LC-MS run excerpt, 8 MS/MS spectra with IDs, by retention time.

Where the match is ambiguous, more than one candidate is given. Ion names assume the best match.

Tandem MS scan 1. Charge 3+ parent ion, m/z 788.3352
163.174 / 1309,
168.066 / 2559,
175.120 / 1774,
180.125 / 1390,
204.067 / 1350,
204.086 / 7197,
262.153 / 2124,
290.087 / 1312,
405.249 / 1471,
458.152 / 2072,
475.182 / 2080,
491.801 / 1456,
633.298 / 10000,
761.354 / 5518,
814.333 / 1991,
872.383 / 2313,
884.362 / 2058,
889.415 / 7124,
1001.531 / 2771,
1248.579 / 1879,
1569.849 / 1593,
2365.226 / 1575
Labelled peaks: 175.120 -> y1, 262.153 -> y2, 458.152 -> b5-NH3, 475.182 -> b5, 633.298 -> y6, 761.354 -> y7, 872.383 -> y8-NH3, 889.415 -> y8
ID: SGNSEPESAEGAGDSVQQGGQESR - 90%
Molecular formula: C90H143N31O44; Error: -2.9 ppm; Explained intensity: 52%

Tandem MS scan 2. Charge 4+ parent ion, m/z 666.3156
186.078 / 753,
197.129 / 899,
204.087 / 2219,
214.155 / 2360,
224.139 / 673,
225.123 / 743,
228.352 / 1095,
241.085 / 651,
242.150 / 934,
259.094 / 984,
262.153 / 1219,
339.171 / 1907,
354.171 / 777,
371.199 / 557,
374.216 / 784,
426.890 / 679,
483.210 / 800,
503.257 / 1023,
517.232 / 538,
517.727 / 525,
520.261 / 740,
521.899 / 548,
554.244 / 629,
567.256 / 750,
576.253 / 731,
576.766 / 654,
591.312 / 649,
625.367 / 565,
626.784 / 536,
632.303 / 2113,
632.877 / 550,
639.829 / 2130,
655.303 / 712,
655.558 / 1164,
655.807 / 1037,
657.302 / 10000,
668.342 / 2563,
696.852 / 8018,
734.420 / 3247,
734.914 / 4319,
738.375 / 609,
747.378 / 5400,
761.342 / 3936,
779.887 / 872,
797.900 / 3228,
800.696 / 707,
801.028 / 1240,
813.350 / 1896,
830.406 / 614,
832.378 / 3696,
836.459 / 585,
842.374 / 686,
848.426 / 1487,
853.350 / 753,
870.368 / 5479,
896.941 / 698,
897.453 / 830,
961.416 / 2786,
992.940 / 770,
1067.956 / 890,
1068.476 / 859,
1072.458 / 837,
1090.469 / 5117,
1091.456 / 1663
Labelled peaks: 426.890 -> y12+++, 567.256 -> b5-H2O, 576.253 -> b12-H2O++, 591.312 -> y11++, 626.784 -> b13-H2O++, 639.829 -> y12++, 668.342 -> y13++, 696.852 -> y14++, 738.375 -> y15-H2O++, 747.378 -> y15++, 797.900 -> y16++, 813.350 -> b8, 842.374 -> a9, 848.426 -> y17++, 853.350 -> b9-NH3, 870.368 -> b9, 896.941 -> y18++, 1068.476 -> b11
ID: REPDSNGGGPTTTGGPPAGAEEAQRPR - 90%
Molecular formula: C107H172N38O42; Error: -5.9 ppm; Explained intensity: 35%

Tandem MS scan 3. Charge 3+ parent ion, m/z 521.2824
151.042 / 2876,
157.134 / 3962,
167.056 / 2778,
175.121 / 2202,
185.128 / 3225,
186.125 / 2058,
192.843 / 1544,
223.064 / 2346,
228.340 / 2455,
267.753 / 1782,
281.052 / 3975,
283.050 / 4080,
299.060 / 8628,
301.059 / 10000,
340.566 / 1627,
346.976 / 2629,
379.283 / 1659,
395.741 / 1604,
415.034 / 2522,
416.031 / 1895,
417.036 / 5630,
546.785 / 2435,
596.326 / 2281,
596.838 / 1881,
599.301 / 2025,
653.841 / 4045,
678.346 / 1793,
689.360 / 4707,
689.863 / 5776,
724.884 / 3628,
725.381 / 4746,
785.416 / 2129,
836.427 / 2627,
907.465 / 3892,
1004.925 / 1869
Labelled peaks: 157.134 -> a2, 185.128 -> b2, 596.326 -> y11++, 653.841 -> y12++, 689.360 -> y13++, 689.863 -> y13++ isotope, 724.884 -> y14++, 725.381 -> y14++ isotope, 836.427 -> y7, 907.465 -> y8
ID: LAADVGKAGAEREFK - 99%
Molecular formula: C68H112N20O22; Error: -0.4 ppm; Explained intensity: 34%

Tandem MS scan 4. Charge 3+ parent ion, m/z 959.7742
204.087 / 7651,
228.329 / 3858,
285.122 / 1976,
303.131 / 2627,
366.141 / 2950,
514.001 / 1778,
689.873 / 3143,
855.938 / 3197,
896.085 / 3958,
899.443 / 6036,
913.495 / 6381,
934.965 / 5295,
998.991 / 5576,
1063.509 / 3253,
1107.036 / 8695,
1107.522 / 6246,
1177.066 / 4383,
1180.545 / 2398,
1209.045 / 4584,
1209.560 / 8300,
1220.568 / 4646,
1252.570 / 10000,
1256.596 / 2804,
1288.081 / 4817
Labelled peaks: 285.122 -> b3-H2O, 303.131 -> b3, 689.873 -> y12++, 855.938 -> y15++, 899.443 -> y16++, 913.495 -> y8, 934.965 -> y17++, 998.991 -> y18++, 1063.509 -> y19++, 1107.036 -> y20++, 1180.545 -> y21++, 1209.045 -> y22++, 1220.568 -> y23-CH4SO++, 1252.570 -> y23++, 1288.081 -> y24++
ID: SSQASGM[Oxidation]SEQASATC[Carbamidomethyl]PPRDPEQVAELK - 90%
Molecular formula: C115H189N35O47S2; Error: +3.2 ppm; Explained intensity: 63%

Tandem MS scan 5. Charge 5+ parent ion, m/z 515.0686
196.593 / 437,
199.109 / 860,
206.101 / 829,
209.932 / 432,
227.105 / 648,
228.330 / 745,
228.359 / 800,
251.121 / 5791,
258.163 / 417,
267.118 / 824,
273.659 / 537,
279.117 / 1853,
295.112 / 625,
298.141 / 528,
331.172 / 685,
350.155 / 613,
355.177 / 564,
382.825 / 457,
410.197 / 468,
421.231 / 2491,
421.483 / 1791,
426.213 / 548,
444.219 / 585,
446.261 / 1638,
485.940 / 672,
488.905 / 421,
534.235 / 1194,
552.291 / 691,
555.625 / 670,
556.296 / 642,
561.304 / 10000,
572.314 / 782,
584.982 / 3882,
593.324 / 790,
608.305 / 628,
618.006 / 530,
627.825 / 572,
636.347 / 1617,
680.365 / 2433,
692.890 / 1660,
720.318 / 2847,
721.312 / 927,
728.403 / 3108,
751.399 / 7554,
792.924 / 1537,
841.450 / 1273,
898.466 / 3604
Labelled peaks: 267.118 -> a2, 273.659 -> y4++, 295.112 -> b2, 298.141 -> internal APE, 331.172 -> y5++, 355.177 -> internal PAW, 426.213 -> internal APAW, 444.219 -> y7++, 485.940 -> y12+++, 534.235 -> b5, 561.304 -> y14+++, 572.314 -> y9++, 584.982 -> y15+++, 618.006 -> y16+++, 627.825 -> y10-NH3++, 636.347 -> y10++, 692.890 -> y11++, 720.318 -> b6, 728.403 -> y12++, 792.924 -> y13++, 841.450 -> y14++
ID: MYAPAWVAPEALQKKPEDTNRR - 99%
Molecular formula: C114H179N33O33S; Error: +0.1 ppm; Explained intensity: 47%

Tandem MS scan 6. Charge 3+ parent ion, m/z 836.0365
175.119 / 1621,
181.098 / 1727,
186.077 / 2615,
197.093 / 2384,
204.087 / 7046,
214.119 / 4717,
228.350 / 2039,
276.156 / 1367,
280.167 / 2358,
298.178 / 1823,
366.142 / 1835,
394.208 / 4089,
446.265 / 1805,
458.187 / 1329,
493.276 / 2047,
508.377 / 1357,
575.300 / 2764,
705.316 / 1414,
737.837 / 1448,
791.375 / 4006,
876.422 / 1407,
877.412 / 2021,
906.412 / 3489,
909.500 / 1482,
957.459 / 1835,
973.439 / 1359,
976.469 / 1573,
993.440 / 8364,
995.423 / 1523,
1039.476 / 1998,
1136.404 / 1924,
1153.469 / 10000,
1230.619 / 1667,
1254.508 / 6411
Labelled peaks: 197.093 -> b2-NH3, 214.119 -> b2, 276.156 -> y2, 280.167 -> internal PTV-H2O, 298.178 -> internal PTV, 394.208 -> b4-H2O, 446.265 -> y4, 493.276 -> b5-H2O, 575.300 -> y5, 791.375 -> y7, 906.412 -> y8, 957.459 -> b9-H2O, 993.440 -> y9, 1153.469 -> y10, 1254.508 -> y11
ID: VNPTVTFSENYTC[Carbamidomethyl]SDSEEGLEK - 90%
Molecular formula: C105H160N26O43S; Error: +0.9 ppm; Explained intensity: 61%

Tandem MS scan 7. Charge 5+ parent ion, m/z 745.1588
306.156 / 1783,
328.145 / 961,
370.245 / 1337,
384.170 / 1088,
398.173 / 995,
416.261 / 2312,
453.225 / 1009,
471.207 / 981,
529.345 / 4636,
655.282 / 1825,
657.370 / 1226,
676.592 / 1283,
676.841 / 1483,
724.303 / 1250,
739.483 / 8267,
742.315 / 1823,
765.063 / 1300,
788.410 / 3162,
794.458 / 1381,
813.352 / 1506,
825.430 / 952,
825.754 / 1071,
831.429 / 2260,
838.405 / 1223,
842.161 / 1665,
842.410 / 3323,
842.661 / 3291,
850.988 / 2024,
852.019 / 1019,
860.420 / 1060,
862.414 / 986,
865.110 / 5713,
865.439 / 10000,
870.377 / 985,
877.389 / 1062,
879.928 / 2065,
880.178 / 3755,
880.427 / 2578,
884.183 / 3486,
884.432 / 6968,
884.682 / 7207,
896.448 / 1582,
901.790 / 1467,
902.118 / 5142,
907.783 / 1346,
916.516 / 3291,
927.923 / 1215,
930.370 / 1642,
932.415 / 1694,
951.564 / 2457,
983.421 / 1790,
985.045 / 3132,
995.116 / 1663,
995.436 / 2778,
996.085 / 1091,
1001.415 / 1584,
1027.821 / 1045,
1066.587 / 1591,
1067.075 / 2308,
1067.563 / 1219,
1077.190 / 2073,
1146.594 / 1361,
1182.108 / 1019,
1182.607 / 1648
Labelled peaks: 306.156 -> internal PAH, 370.245 -> y6++, 416.261 -> y3, 453.225 -> internal PAHF, 529.345 -> y4, 655.282 -> internal PAHFSD, 739.483 -> y6, 788.410 -> y20+++, 794.458 -> y14++, 831.429 -> y21+++, 850.988 -> y15++, 865.110 -> y22+++, 865.439 -> y22+++ isotope, 907.783 -> y23+++, 916.516 -> y16++, 930.370 -> b9, 951.564 -> y8, 985.045 -> y17++, 995.116 -> b27+++, 1001.415 -> b10, 1027.821 -> y27+++, 1066.587 -> y18++, 1146.594 -> y19++, 1182.108 -> y20++, 1182.607 -> y20++ isotope
ID: GMPAHFSDSAQTEAC[Carbamidomethyl]YHMLSRPQPAPDPLLLQR - 99%
Molecular formula: C161H249N47O49S3; Error: -0.6 ppm; Explained intensity: 46%

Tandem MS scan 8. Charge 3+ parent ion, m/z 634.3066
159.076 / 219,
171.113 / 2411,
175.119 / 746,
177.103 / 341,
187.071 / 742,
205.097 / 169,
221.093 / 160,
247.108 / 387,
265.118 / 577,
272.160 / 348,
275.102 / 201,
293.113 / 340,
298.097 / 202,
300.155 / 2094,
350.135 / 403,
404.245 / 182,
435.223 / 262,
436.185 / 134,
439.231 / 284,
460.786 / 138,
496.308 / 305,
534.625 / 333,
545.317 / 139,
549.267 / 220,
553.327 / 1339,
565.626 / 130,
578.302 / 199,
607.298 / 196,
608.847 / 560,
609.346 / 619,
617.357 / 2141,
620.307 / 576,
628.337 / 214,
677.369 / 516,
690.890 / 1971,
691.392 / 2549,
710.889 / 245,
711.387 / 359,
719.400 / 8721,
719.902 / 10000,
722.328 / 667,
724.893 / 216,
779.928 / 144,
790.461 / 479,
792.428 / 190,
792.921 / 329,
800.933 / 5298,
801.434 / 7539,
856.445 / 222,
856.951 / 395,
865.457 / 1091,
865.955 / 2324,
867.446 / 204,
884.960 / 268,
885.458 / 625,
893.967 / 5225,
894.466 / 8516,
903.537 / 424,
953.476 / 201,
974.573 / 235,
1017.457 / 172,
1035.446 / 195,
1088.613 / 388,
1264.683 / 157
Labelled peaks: 298.097 -> b2, 436.185 -> y3, 549.267 -> y4, 607.298 -> b5, 620.307 -> y5, 722.328 -> b6, 953.476 -> y8, 1017.457 -> b9-H2O, 1035.446 -> b9
ID: C[Carbamidomethyl]HPLVDPESFVALC[Carbamidomethyl]EK - 90%
Molecular formula: C83H129N21O26S2; Error: +6.3 ppm; Explained intensity: 3%

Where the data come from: This one is from Mus musculus. Conditions of this sample: material: platelet lysate; extract: HILIC glycopeptide enrichment of tryptic peptides. The proteins underwent trypsin digestion. MS2 spectra: HCD, acquired on Orbitrap Exploris 480.